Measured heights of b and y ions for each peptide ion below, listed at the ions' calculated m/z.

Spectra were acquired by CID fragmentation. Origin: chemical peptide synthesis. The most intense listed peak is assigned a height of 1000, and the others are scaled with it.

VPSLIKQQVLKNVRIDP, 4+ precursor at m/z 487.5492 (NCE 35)
197.128 (53) (b2)
231.098 (5) (y2)
250.645 (3) (y4 2+)
281.168 (3) (y7 3+)
284.160 (8) (b3)
300.179 (5) (y5 2+)
318.863 (1) (y8 3+)
319.715 (4) (b6 2+)
351.885 (6) (y9 3+)
357.201 (16) (y6 2+)
394.572 (5) (y10 3+)
397.245 (19) (b4)
412.268 (14) (b11 3+)
437.258 (34) (y11 3+)
447.774 (18) (b8 2+)
450.282 (40) (b12 3+)
483.305 (2) (b13 3+)
497.308 (6) (b9 2+)
500.283 (13) (y4)
510.329 (15) (b5)
517.651 (114) (y13 3+)
527.324 (14) (y9 2+)
535.338 (16) (b14 3+)
553.850 (18) (b10 2+)
555.345 (88) (y14 3+)
573.033 (28) (b15 3+)
584.356 (1000) (y15 3+)
591.354 (28) (y10 2+)
599.351 (20) (y5)
611.375 (531) (b16 3+)
616.707 (567) (y16 3+)
638.424 (18) (b6)
655.383 (20) (y11 2+)
713.394 (25) (y6)
719.430 (21) (y12 2+)
724.453 (7) (b13 2+)
775.972 (9) (y13 2+)
802.504 (1) (b14 2+)
832.515 (15) (y14 2+)
841.489 (7) (y7)
859.046 (5) (b15 2+)
876.031 (2) (y15 2+)
894.541 (1) (b8)
954.573 (2) (y8)
993.609 (2) (b9)
1106.693 (3) (b10)

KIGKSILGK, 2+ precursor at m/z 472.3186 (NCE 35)
147.113 (166) (y1)
204.134 (128) (y2)
214.155 (37) (b4 2+)
242.186 (116) (b2)
259.171 (39) (y5 2+)
299.208 (63) (b3)
314.213 (23) (b6 2+)
317.218 (120) (y3)
323.218 (29) (y6 2+)
399.266 (96) (b8 2+)
408.271 (538) (y8 2+)
427.303 (158) (b4)
430.302 (52) (y4)
514.335 (49) (b5)
517.334 (171) (y5)
627.419 (67) (b6)
645.429 (81) (y6)
702.451 (935) (y7)
740.503 (185) (b7)
797.524 (267) (b8)
815.535 (1000) (y8)

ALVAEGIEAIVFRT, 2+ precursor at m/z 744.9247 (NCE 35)
276.167 (20) (y2)
284.197 (8) (b3)
355.234 (7) (b4)
418.237 (1) (y7 2+)
423.235 (68) (y3)
474.779 (1) (y8 2+)
484.277 (22) (b5)
503.290 (1) (y9 2+)
522.303 (124) (y4)
541.298 (13) (b6)
603.330 (4) (y11 2+)
635.388 (73) (y5)
652.864 (10) (y12 2+)
654.382 (46) (b7)
685.396 (1000) (b13 2+)
706.425 (39) (y6)
709.406 (2) (y13 2+)
783.425 (36) (b8)
835.467 (60) (y7)
854.462 (56) (b9)
948.551 (14) (y8)
967.546 (153) (b10)
1005.573 (50) (y9)
1066.614 (95) (b11)
1134.615 (18) (y10)
1205.652 (19) (y11)
1213.683 (45) (b12)
1304.721 (4) (y12)
1369.784 (1) (b13)

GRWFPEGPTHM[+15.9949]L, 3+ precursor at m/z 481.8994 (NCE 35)
208.602 (1) (y3 2+)
214.130 (9) (b2)
259.126 (12) (y4 2+)
274.142 (14) (b4 2+)
279.137 (40) (y2)
307.652 (403) (y5 2+)
322.669 (314) (b5 2+)
336.163 (812) (y6 2+)
387.190 (873) (b6 2+)
400.209 (27) (b3)
400.684 (11) (y7 2+)
415.701 (1000) (b7 2+)
416.196 (1000) (y3)
449.210 (450) (y8 2+)
464.227 (317) (b8 2+)
514.751 (37) (b9 2+)
517.244 (59) (y4)
522.745 (19) (y9 2+)
547.278 (405) (b4)
583.281 (52) (b10 2+)
614.297 (429) (y5)
644.330 (19) (b5)
656.798 (241) (b11 2+)
671.318 (469) (y6)
773.373 (343) (b6)
800.361 (78) (y7)
830.394 (176) (b7)
897.413 (19) (y8)